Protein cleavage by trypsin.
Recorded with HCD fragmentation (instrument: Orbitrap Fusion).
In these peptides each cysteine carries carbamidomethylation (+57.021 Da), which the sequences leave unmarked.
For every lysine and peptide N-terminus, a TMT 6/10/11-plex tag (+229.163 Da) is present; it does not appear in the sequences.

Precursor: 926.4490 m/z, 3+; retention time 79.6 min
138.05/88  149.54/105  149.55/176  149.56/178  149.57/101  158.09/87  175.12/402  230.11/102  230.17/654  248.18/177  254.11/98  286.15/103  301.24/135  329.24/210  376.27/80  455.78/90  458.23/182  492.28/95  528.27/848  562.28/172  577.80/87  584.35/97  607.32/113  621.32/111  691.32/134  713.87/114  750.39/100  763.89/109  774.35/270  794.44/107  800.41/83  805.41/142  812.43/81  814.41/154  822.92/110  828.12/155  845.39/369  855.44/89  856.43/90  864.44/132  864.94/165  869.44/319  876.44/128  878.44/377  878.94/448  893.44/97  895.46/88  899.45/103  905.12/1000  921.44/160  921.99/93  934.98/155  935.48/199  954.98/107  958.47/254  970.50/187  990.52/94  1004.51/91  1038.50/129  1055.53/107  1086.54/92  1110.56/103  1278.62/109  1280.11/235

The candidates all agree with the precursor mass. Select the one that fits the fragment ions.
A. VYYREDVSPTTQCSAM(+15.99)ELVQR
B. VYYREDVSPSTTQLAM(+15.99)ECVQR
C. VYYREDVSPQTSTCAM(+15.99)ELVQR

(B)
Matched b and y ions per candidate: 7 for A, 13 for B and 9 for C.

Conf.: confident
Annotation:
- precursor-CH4SO(3+), 905.12
- b6(2+), 528.27
- intact tag, 230.17
- b13(2+)+i, 878.94
- y1, 175.12
- b13(2+), 878.44
- y7-CH4SO, 845.39
- b13-H2O(2+), 869.44
- y6-CH4SO, 774.35
- y8-CH4SO, 958.47
- b1, 329.24
- b14(2+)+i, 935.48
- b15(2+), 970.50
- y4, 562.28
- b14(2+), 934.98
- b12(2+), 814.41
- b12-H2O(2+), 805.41
- a1, 301.24
- y5, 691.32
- b6-NH3, 1038.50
- b8(2+), 621.32
- b11(2+), 763.89
- b6, 1055.53
- b4-NH3, 794.44
- y2-NH3, 286.15
- y9-CH4SO, 1086.54
- y1-NH3, 158.09
- b7(2+), 577.80